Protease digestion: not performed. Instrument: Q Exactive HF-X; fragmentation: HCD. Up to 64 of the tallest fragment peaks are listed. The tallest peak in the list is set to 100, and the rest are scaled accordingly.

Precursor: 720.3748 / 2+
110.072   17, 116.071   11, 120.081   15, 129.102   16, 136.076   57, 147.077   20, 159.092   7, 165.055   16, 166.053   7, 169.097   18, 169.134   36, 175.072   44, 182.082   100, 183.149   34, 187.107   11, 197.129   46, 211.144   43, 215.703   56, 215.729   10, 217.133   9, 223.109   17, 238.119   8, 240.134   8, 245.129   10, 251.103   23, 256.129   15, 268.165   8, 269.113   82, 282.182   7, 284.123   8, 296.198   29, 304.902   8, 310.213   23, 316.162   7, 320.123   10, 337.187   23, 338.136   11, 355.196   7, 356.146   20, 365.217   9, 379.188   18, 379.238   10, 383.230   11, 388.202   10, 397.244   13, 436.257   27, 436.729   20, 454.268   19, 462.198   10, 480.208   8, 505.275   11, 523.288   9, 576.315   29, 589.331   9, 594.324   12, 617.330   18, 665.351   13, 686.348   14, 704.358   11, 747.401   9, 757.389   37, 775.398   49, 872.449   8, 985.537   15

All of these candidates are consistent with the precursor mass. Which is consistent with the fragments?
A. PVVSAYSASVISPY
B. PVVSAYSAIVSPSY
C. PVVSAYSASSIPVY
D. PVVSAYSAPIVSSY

D, PVVSAYSAPIVSSY. Matched b and y ions by option: 9 for A, 10 for B, 9 for C and 13 for D.

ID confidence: 0.99
Identified fragments: 136.076 = immonium Y | 147.077 = internal SS-CO | 169.097 = internal AP | 169.134 = a2 | 175.072 = internal SS | 182.082 = y1 | 183.149 = internal PI-CO | 187.107 = internal VS | 197.129 = b2 | 211.144 = internal PI | 238.119 = internal SAP-H2O | 251.103 = y2-H2O | 256.129 = internal SAP | 269.113 = y2 | 282.182 = internal API | 296.198 = b3 | 310.213 = internal PIV | 338.136 = y3-H2O | 356.146 = y3 | 365.217 = b4-H2O | 383.230 = b4 | 397.244 = internal PIVS | 436.257 = b5-H2O | 454.268 = b5 | 589.331 = a6 | 617.330 = b6 | 665.351 = y6 | 686.348 = b7-H2O | 704.358 = b7 | 747.401 = a8 | 757.389 = b8-H2O | 775.398 = b8 | 872.449 = b9 | 985.537 = b10